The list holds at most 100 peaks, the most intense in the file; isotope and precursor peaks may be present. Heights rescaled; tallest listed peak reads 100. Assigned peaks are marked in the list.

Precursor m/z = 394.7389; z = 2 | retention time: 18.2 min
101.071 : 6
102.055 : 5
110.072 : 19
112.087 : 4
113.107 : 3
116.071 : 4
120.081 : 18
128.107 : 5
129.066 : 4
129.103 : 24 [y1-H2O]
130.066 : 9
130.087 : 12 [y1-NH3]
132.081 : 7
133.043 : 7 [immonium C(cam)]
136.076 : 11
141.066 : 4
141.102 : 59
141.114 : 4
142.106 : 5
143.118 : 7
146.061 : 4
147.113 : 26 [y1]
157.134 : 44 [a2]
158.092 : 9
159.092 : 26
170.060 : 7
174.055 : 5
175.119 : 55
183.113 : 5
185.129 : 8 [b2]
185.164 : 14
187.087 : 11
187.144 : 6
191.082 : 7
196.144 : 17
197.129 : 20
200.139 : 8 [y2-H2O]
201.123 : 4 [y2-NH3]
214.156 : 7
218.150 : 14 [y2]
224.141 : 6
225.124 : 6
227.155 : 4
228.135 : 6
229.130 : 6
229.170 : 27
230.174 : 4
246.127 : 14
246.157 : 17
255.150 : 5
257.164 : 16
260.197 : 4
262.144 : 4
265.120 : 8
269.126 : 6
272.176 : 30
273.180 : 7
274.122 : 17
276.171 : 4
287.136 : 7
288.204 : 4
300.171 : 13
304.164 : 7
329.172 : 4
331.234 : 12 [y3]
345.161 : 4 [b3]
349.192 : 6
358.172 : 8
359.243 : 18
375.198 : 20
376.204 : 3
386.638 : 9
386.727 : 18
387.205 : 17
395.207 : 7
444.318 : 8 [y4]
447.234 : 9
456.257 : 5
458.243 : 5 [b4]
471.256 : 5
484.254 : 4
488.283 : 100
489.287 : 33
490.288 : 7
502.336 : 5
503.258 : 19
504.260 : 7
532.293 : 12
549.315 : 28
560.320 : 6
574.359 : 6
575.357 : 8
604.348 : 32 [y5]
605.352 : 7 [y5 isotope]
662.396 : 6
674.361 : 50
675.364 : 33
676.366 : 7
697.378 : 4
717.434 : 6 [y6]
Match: ALC(cam)LLAK
Posterior probability: 0.90
Mods: carbamidomethylation on C3
Molecular formula: C35H65N9O9S
Intensity explained: 17%
Protein match: DnaK-related protein (VC_1373, Q9KS86)
Observed mass: 787.463 Da
Order not fixed by the main ion series: none

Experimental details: Sample organism: Vibrio cholerae O1 biovar El Tor str. N16961. Experimental condition: strain: N16961; material: membrane fraction; fraction: gel band 10. The protease used was trypsin. What were the spectra measured on? Orbitrap Fusion Lumos.